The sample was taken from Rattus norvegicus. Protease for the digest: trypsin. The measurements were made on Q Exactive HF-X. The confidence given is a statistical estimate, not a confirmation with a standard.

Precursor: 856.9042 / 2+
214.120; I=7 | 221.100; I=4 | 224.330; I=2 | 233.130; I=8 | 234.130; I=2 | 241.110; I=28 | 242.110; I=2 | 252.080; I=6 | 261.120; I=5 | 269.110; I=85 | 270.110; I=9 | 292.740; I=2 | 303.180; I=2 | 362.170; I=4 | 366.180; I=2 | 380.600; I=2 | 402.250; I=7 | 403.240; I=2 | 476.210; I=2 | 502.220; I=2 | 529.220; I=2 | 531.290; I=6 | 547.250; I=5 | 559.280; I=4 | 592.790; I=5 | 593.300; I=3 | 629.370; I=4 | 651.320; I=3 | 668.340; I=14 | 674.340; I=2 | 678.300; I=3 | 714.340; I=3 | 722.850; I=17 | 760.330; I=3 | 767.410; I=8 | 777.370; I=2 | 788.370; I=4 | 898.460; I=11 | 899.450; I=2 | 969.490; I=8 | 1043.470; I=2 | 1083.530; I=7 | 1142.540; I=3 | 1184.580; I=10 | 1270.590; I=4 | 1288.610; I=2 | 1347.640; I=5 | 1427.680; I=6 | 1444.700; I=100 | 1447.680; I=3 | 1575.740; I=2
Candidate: HMPYTNAMVHEVQR
ID confidence: 99%
Precursor error: +0.9 ppm | Share of listed intensity explained: 83% | From protein: Cytochrome P450 2C13, male-specific (Cyp2c13, P20814) | Residues: 344-357 | Species: Rattus norvegicus | Neutral mass: 1711.794 Da
Marked peaks: 233.130 (int PY-CO), 241.110 (a2), 261.120 (int PY), 269.110 (b2), 303.180 (y2), 362.170 (int PYT), 402.250 (y3), 476.210 (int PYTN), 529.220 (b4), 531.290 (y4), 547.250 (int PYTNA), 592.790 (y10++), 651.320 (y5-NH3), 668.340 (y5), 674.340 (y11++), 714.340 (y12-NH3++), 722.850 (y12++), 767.410 (y6), 788.370 (y13++), 898.460 (y7), 969.490 (y8), 1083.530 (y9), 1184.580 (y10), 1347.640 (y11), 1427.680 (y12-NH3), 1444.700 (y12), 1575.740 (y13)